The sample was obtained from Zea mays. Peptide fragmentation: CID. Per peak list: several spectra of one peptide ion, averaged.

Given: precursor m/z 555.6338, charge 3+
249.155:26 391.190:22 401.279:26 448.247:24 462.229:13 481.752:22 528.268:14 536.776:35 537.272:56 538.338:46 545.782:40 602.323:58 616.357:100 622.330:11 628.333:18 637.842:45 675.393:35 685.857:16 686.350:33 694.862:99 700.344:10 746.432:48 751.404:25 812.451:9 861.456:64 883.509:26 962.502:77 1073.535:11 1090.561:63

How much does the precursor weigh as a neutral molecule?
Mass (neutral) 1663.880 Da, computed as (m/z − 1.00728) × 3.

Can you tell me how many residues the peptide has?
Number of residues: 14.

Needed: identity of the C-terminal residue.
Arginine, written R.

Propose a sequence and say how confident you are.
YLNAIQTN(deam)AHHLLR (prob. 99%)

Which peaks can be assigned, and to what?
249.16: a2, 391.19: b3, 401.28: y3, 462.23: b4, 481.75: y8^2, 536.78: y9-H2O^2, 537.27: y9-NH3^2, 538.34: y4, 545.78: y9^2, 602.32: y10^2, 637.84: y11^2, 675.39: y5, 685.86: y12-H2O^2, 694.86: y12^2, 746.43: y6, 751.40: y13^2, 861.46: y7, 962.50: y8, 1073.54: y9-NH3, 1090.56: y9

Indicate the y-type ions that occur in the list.
y3, y4, y5, y6, y7, y8, y9, y10, y11, y12 and y13.

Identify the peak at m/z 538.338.
The m/z 538.338 peak is y4, meaning the last 4 residues (HLLR), charge 1+.

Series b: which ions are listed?
b3 and b4.